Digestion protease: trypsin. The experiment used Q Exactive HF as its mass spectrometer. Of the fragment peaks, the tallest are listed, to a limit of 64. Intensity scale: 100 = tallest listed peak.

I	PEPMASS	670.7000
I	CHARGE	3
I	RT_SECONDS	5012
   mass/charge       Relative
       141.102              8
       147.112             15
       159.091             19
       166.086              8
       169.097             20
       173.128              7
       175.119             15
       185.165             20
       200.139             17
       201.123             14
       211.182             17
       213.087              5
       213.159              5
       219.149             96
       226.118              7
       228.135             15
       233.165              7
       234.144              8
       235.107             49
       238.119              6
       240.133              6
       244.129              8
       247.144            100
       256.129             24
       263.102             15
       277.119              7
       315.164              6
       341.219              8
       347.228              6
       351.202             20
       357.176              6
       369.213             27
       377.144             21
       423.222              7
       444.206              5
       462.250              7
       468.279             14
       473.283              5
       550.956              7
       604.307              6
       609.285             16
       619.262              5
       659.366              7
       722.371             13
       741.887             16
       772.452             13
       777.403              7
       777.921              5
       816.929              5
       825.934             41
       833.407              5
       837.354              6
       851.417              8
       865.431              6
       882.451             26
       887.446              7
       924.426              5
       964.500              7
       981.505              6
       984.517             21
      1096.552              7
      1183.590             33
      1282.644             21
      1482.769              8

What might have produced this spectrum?
VFIPASLVSDVYEKDLSK [confident, 99%]

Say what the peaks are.
y1: 147.112
y2: 234.144
y3: 347.228
y4: 462.250
y7: 882.451
y9: 1096.552
y10: 1183.590
y11: 1282.644
y13: 1482.769
y13²⁺: 741.887
y14²⁺: 777.403
y15²⁺: 825.934
y15³⁺: 550.956
b2: 247.144
y7-NH3: 865.431
y8-NH3: 964.500
y15-H2O²⁺: 816.929
a2: 219.149
internal-PA-CO: 141.102
internal-PA: 169.097
internal-SL-CO: 173.128
internal-LV-CO: 185.165
internal-SL: 201.123
internal-LV: 213.159
internal-PAS-H2O: 238.119
internal-KD: 244.129
internal-PAS: 256.129
internal-IPAS: 369.213
internal-PASLV: 468.279